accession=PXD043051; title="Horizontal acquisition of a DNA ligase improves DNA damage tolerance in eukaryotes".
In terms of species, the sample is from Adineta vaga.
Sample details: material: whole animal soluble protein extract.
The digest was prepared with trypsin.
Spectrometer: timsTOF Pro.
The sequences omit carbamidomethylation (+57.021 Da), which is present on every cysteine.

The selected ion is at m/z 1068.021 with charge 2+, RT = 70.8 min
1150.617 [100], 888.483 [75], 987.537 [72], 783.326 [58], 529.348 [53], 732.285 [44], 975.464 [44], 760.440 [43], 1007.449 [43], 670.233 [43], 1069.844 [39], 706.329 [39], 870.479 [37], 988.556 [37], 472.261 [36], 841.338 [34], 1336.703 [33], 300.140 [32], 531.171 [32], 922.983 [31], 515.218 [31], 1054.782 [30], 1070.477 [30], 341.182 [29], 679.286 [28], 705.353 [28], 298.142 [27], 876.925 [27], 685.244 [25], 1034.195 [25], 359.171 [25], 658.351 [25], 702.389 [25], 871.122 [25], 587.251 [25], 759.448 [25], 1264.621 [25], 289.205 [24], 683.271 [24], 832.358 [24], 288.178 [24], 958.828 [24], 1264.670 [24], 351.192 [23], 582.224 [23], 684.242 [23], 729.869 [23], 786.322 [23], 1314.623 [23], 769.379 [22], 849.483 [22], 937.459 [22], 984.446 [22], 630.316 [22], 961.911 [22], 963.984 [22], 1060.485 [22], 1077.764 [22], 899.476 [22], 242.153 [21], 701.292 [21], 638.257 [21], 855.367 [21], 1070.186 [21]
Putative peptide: GIDEDGNVANYVETEQILR
Match confidence: 90%
Modified residues: none
Formula: C90H143N25O35
Matched intensity: 26%
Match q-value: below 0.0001
Observed mass: 2134.027 Da
Annotated peaks:
1150.617 [100] "y9", 888.483 [75] "y7", 987.537 [72] "y8", 783.326 [58] "b8-NH3", 529.348 [53] "y4", 732.285 [44] "?", 975.464 [44] "?", 760.440 [43] "?", 1007.449 [43] "?", 670.233 [43] "?", 1069.844 [39] "?", 706.329 [39] "?", 870.479 [37] "y7-H2O", 988.556 [37] "?", 472.261 [36] "?", 841.338 [34] "?", 1336.703 [33] "?", 300.140 [32] "?", 531.171 [32] "?", 922.983 [31] "?", 515.218 [31] "?", 1054.782 [30] "?", 1070.477 [30] "?", 341.182 [29] "?", 679.286 [28] "?", 705.353 [28] "?", 298.142 [27] "?", 876.925 [27] "?", 685.244 [25] "?", 1034.195 [25] "?", 359.171 [25] "?", 658.351 [25] "?", 702.389 [25] "?", 871.122 [25] "?", 587.251 [25] "?", 759.448 [25] "y6", 1264.621 [25] "?", 289.205 [24] "?", 683.271 [24] "b7-H2O", 832.358 [24] "?", 288.178 [24] "?", 958.828 [24] "?", 1264.670 [24] "y10", 351.192 [23] "?", 582.224 [23] "?", 684.242 [23] "b7-NH3", 729.869 [23] "?", 786.322 [23] "?", 1314.623 [23] "?", 769.379 [22] "?", 849.483 [22] "?", 937.459 [22] "?", 984.446 [22] "?", 630.316 [22] "?", 961.911 [22] "?", 963.984 [22] "?", 1060.485 [22] "?", 1077.764 [22] "?", 899.476 [22] "?", 242.153 [21] "?", 701.292 [21] "b7", 638.257 [21] "?", 855.367 [21] "?", 1070.186 [21] "?"